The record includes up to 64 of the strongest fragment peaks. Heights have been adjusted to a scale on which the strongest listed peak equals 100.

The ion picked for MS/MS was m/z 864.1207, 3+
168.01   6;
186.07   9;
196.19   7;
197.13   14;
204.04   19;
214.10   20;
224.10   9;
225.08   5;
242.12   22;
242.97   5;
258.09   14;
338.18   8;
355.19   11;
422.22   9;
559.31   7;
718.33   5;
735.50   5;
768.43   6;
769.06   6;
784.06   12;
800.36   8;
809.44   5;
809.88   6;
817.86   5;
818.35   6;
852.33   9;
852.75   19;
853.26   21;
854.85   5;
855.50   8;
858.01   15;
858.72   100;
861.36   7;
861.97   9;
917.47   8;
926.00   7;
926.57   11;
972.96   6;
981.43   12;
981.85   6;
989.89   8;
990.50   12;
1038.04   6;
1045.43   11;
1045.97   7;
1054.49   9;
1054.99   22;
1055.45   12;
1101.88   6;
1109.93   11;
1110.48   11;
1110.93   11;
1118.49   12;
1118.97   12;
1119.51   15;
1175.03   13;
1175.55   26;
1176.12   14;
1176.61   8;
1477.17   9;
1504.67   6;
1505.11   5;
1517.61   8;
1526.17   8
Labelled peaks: 422.22 y3 +FQK | 559.31 y4 +H | 768.43 y12^2+ | 817.86 y13^2+ +V | 861.36 y14^2+ +S | 926.00 y15^2+ +E | 990.50 y16^2+ +Q | 1054.99 y17^2+ +E | 1118.49 y18^2+ +Q | 1175.55 y19^2+ +L | 784.06 y19^3+ | 242.12 b2 +QL | 355.19 b3 +L | 1055.45 b9 | 258.09 y2-NH3 | 224.10 b2-H2O | 338.18 b3-NH3 | 214.10 a2 | 852.33 b7-NH3 or y14-H2O^2+
Suggested sequence: QLLQEQESVKQAHLRNEHFQK (confident)
Modifications: none; Mass error: -0.4 ppm; Share of listed intensity explained: 32%; Protein: Desmoplakin (DSP, P15924); Order not shown by the fragments: Q1-L2, K10-E17, F19-K21

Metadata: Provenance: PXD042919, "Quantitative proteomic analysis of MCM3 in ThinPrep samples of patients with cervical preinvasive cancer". The sample material stems from Homo sapiens. The proteins were cleaved with trypsin. Fragment tolerance: 0.5 m/z.